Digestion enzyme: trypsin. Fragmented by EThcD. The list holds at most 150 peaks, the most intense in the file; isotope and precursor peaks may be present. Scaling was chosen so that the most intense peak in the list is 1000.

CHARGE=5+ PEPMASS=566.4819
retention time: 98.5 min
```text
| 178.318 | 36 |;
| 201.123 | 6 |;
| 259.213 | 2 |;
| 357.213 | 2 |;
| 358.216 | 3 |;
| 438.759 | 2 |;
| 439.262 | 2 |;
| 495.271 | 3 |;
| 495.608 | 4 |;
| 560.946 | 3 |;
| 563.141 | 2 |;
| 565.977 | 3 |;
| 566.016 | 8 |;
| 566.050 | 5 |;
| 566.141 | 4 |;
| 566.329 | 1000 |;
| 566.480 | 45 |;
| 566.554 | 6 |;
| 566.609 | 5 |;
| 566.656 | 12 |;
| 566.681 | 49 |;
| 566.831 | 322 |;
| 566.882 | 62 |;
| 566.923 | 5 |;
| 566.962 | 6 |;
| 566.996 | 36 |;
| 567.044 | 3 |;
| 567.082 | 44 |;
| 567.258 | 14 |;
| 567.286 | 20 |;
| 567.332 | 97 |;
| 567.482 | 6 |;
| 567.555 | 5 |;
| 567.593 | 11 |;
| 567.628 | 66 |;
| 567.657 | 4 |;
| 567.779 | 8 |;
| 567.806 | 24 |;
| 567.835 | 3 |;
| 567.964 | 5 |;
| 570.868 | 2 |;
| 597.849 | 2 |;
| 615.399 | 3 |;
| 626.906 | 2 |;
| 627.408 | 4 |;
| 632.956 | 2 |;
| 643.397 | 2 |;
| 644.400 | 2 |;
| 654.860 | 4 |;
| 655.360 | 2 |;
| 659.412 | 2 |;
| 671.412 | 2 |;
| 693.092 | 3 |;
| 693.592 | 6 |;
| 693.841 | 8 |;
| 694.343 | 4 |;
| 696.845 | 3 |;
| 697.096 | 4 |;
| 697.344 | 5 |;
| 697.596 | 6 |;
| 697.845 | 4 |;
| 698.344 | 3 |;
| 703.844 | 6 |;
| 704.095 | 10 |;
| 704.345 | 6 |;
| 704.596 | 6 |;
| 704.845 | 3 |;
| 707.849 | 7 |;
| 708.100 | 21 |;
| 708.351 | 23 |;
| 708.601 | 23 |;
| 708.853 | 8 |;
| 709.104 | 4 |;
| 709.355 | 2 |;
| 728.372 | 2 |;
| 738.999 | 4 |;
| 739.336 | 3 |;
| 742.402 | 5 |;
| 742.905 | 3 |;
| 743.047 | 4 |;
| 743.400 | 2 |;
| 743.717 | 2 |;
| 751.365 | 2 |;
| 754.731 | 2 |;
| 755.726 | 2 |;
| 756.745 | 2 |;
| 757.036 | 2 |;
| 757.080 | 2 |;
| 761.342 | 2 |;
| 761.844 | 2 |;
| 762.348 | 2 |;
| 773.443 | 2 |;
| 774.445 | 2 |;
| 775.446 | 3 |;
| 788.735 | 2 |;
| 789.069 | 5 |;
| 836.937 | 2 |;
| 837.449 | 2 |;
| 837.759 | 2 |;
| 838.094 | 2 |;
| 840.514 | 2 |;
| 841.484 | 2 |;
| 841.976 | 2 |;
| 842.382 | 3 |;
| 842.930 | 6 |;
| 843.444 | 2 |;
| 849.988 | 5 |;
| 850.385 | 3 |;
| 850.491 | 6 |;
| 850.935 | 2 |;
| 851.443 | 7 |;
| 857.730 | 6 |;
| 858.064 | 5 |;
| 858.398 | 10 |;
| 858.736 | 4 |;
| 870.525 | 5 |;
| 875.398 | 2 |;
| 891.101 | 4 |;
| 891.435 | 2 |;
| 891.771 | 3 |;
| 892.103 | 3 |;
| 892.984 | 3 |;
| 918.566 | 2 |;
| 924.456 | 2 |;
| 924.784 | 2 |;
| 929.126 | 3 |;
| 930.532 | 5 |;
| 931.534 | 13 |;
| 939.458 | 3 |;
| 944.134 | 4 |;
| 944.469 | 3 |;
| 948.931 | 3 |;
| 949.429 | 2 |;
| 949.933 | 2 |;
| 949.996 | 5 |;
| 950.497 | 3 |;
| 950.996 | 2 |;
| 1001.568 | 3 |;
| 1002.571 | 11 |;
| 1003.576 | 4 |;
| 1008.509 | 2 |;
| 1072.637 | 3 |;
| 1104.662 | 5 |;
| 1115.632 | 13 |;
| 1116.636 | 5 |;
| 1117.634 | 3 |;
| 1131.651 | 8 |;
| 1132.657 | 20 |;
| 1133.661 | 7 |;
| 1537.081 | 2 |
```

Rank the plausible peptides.
LKKPMNFGFLDFTNLDDRGHFC[+57.0215]R
Confidence in the match: almost certain

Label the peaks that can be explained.
- z12^2, 761.342
- z14^2, 875.398
- z15^2, 948.931
- z15^3, 632.956
- z18^3, 738.999
- z21^3, 857.730
- c2, 259.213
- c5, 615.399
- c7^2, 438.759
- c11^2, 654.860
- c16^2, 949.996
- c19^3, 743.047
- c20^3, 788.735
- c21^3, 837.759
- c22^3, 891.101
- parent^5, 566.480
- parent^4, 707.849
- c11^2 isotope, 655.360
- parent^4 isotope, 708.100
- parent^4 2nd isotope, 708.351
- parent^4 3rd isotope, 708.601
- z18^3 isotope, 739.336
- z12^2 isotope, 761.844
- z12^2 2nd isotope, 762.348
- c20^3 isotope, 789.069
- c21^3 isotope, 838.094
- z21^3 isotope, 858.064
- z21^3 2nd isotope, 858.398
- z21^3 3rd isotope, 858.736
- c22^3 isotope, 891.435
- c22^3 2nd isotope, 891.771
- c22^3 3rd isotope, 892.103
- z15^2 isotope, 949.429
- z15^2 2nd isotope, 949.933
- c16^2 isotope, 950.497
- c16^2 2nd isotope, 950.996

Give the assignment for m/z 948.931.
The identity of the m/z 948.931 peak is z15^2: the last 15 residues (FLDFTNLDDRGHFCR), charge 2+.

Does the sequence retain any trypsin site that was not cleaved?
The peptide has 2, after K2 and R18.

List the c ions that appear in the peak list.
c2, c5, c7, c11, c16, c19, c20, c21 and c22.

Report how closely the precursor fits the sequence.
Theoretical m/z = 566.4810, thus error = +1.6 ppm.